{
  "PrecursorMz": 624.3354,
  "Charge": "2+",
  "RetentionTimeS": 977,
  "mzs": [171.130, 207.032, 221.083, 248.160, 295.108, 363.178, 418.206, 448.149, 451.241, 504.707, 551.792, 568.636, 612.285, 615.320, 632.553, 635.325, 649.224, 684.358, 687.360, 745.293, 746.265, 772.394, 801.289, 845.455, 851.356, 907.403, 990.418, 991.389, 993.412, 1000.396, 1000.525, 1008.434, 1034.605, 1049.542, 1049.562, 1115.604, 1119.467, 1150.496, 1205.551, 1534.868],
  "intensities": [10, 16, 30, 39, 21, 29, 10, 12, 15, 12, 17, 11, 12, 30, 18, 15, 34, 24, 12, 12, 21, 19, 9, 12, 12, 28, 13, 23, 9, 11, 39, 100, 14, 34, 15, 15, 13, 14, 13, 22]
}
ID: VVDHLAHIDTK
Estimated probability: 99%
Competing matches: none
PTMs: none; Chemical formula: C55H90N16O17; Error: -8.6 ppm; Matched intensity: 28%; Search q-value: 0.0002; Precursor neutral mass: 1246.656 Da; Order not shown by the fragments: D3-H4, A6-H7, T10-K11
Fragment annotation: 248.160 y2 | 1000.525 b9 | 1049.542 y9 | 615.320 prec-H2O++ | 363.178 y3 | 684.358 y6 | 772.394 b7 | 451.241 b4

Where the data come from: The sample derives from Klebsiella pneumoniae subsp. pneumoniae KP5-1. Proteins were digested with trypsin. MS instrument: TripleTOF 5600.